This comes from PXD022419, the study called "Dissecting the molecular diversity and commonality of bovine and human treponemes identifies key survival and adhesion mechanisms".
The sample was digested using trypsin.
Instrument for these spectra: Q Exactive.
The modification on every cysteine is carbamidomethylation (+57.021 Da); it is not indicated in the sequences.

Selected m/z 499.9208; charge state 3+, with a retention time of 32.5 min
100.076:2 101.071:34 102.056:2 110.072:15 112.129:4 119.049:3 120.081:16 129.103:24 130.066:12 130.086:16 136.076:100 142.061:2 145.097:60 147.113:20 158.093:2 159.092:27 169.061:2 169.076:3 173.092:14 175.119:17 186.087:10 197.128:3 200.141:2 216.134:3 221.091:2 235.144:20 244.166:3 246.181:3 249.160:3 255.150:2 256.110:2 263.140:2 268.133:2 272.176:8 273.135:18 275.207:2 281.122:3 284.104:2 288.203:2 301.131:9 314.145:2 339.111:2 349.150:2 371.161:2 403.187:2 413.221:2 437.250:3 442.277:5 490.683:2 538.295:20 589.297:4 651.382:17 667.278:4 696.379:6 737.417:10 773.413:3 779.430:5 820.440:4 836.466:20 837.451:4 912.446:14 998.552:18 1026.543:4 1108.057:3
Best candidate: TANWLSEHQNAVK
Chance of being right: 99%
Alternative assignments: none
Modifications: none | Precursor mass error: +2.3 ppm | Share of listed intensity explained: 38% | Bond coverage: 7 of 12 | Protein: Uncharacterized protein (TPE_1237, S5ZMA8) | Location: 40-52 | Order taken from the database: T1-A2, N3-L5, H8-Q9, N10-A11
Peak assignments: 145.097 is a2+; 101.071 is imm Q; 159.092 is imm W; 129.103 is y1-H2O+; 147.113 is y1+; 130.086 is y1-NH3+; 110.072 is imm H; 912.446 is y8+; 173.092 is b2+; 696.379 is y6+; 246.181 is y2+; 216.134 is y4++; 413.221 is y7++; 314.145 is int QNA; 102.056 is imm E
Probably mixed in: YGQLTYVR (2+, m/z 500.27): 175.119 is y1+; 221.091 is b2+; 349.150 is b3+; 437.250 is y3+; 538.295 is y4+; 651.382 is y5+; 836.466 is y7+